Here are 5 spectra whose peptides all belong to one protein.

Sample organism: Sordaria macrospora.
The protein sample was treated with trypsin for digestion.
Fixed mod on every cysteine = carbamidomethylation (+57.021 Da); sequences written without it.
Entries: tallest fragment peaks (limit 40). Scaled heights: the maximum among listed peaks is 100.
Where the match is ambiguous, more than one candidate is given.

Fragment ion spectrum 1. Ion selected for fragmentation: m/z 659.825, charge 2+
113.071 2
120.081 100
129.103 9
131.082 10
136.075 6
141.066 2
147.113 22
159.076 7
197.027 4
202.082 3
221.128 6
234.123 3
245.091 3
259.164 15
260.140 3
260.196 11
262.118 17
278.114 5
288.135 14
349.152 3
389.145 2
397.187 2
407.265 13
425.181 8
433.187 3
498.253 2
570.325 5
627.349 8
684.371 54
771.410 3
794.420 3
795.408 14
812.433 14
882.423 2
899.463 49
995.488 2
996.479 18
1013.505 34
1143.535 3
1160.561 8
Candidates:
1. GTFNSQGGYFIK	99%
Peak identities:
120.081: immonium F
129.103: y1-H2O
131.082: a2
136.075: immonium Y
141.066: b2-H2O
147.113: y1
159.076: b2
202.082: internal NS
234.123: internal FN-CO
260.196: y2
262.118: internal FN
278.114: internal GGY
288.135: b3-H2O
349.152: internal FNS
407.265: y3
425.181: internal GGYF
498.253: y9-H2O 2+
570.325: y4
627.349: y5
684.371: y6
795.408: y7-NH3
812.433: y7
899.463: y8
995.488: y9-H2O
996.479: y9-NH3
1013.505: y9
1143.535: y10-NH3
1160.561: y10

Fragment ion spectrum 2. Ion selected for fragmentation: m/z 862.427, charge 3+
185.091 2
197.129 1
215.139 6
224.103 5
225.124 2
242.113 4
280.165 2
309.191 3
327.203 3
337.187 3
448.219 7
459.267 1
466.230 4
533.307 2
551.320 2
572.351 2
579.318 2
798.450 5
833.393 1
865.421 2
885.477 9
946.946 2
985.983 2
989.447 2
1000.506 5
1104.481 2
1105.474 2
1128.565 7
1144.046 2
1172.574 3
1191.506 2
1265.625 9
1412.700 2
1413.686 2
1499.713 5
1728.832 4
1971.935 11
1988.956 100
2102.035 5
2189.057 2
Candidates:
1. ELGPSIPYTQSFHQDSPELNGLR	99%
Peak identities:
185.091: internal PS
215.139: a2
224.103: internal GPS-H2O
225.124: b2-H2O
242.113: internal GPS
459.267: y4
466.230: b5-H2O
572.351: y5
579.318: b6-H2O
798.450: y7
885.477: y8
985.983: y17-H2O 2+
1000.506: y9
1128.565: y10
1265.625: y11
1412.700: y12
1499.713: y13
1728.832: y15
1971.935: y17-NH3
1988.956: y17
2102.035: y18
2189.057: y19

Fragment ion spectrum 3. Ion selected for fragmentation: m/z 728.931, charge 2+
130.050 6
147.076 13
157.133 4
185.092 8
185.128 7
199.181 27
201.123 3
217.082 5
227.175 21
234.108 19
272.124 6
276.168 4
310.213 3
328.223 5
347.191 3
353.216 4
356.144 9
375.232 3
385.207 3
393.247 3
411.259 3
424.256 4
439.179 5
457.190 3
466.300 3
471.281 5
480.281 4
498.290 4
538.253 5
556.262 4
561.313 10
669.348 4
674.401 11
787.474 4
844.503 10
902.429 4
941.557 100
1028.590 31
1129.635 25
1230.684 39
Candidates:
1. LLTTSPGLLWVTR	99%
Peak identities:
185.092: internal SP
199.181: a2
201.123: internal VT
227.175: b2
276.168: y2
310.213: b3-H2O
328.223: b3
375.232: y3
411.259: b4-H2O
471.281: y8 2+
498.290: b5-H2O
561.313: y4
674.401: y5
787.474: y6
844.503: y7
941.557: y8
1028.590: y9
1129.635: y10
1230.684: y11

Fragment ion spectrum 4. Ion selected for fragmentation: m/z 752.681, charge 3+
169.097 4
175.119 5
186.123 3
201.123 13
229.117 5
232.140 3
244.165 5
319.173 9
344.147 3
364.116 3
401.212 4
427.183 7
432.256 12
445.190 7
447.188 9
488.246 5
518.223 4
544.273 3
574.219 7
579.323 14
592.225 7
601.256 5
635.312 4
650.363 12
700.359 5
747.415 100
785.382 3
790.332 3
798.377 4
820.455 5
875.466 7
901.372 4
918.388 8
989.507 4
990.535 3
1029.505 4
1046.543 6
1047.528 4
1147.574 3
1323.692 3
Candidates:
1. DLDTM[Oxidation]PSFDATGNQPAFLSGR	99%
Peak identities:
169.097: internal PA
175.119: y1
201.123: a2
229.117: b2
232.140: y2
319.173: y3
344.147: b3
364.116: internal DTM[Oxidation]
427.183: b4-H2O
432.256: y4
445.190: b4
447.188: internal PSFD
518.223: internal PSFDA
574.219: b5-H2O
579.323: y5
592.225: b5
650.363: y6
747.415: y7
875.466: y8
989.507: y9
1029.505: y10-NH3
1046.543: y10
1147.574: y11

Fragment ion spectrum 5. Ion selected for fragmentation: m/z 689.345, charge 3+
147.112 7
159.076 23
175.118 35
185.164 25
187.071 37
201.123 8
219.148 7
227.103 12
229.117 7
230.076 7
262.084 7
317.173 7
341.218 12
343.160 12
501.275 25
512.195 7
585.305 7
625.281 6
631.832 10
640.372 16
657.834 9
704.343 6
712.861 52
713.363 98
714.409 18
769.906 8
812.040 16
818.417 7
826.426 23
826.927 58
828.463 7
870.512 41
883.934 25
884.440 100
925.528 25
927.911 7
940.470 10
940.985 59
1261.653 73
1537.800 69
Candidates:
1. GELDNLYFEDRPETVLR	99%
Peak identities:
159.076: a2
175.118: y1
187.071: b2
201.123: internal TV
227.103: internal PE
229.117: internal LD
230.076: internal DN
343.160: internal LDN
512.195: b5-NH3
625.281: b6-NH3
704.343: y11-NH3 2+
712.861: y11 2+
714.409: y6
826.426: y13 2+
870.512: y7
883.934: y14 2+
940.470: y15 2+
1261.653: y10
1537.800: y12

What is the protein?
Polyketide synthase protein (SMACR_07685, A0A8S8ZY07).